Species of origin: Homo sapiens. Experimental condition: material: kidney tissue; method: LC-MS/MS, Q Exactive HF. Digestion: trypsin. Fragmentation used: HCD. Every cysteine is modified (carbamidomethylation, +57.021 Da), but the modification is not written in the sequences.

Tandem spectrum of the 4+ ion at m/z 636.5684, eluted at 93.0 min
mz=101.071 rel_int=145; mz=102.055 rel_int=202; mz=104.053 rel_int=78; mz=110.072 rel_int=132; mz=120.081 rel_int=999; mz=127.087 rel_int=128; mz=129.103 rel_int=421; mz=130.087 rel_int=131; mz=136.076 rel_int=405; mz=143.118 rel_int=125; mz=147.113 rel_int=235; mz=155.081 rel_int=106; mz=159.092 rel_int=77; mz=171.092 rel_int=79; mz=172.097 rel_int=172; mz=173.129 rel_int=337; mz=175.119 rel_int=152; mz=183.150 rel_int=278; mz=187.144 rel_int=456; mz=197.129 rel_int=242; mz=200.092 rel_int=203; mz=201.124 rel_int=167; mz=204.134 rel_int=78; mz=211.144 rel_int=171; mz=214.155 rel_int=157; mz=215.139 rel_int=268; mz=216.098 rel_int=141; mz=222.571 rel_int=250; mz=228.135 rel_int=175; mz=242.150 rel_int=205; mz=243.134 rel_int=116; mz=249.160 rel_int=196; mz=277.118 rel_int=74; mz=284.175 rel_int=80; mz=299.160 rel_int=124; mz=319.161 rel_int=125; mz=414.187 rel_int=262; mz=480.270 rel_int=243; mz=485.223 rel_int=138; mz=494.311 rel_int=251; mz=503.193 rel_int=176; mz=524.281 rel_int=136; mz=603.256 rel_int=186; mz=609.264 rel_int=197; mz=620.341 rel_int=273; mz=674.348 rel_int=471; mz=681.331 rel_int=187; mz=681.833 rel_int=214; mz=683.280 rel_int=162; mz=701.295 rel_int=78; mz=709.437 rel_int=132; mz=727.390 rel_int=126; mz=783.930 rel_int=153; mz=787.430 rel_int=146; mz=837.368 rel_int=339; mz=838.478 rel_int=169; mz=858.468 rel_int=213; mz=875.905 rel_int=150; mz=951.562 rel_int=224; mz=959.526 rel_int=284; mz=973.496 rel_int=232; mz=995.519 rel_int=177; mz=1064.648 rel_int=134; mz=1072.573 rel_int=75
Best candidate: LNCDPTFELEEMILESKPLHK
P(correct): 0.99
Bond coverage: 12 of 20
Precursor neutral mass: 2542.244 Da
Stretches of unproven order: L1-N2, C3-D4, P5-T6, F7-E8, E10-M12, S16-K17, P18-L19
Annotated peaks:
| m/z | ion |
|---|---|
| 120.081 | immonium F |
| 129.103 | y(1)-H2O |
| 494.311 | y(4) |
| 147.113 | y(1) |
| 951.562 | y(8) |
| 102.055 | immonium E |
| 503.193 | b(4) |
| 228.135 | b(2) |
| 838.478 | y(7) |
| 683.280 | b(6)-H2O |
| 783.930 | y(13) 2+ |
| 1064.648 | y(9) |
| 709.437 | y(6) |
| 110.072 | immonium H |
| 130.087 | y(1)-NH3 |
| 727.390 | y(12) 2+ |
| 284.175 | y(2) |
| 104.053 | immonium M |
| 701.295 | b(6) |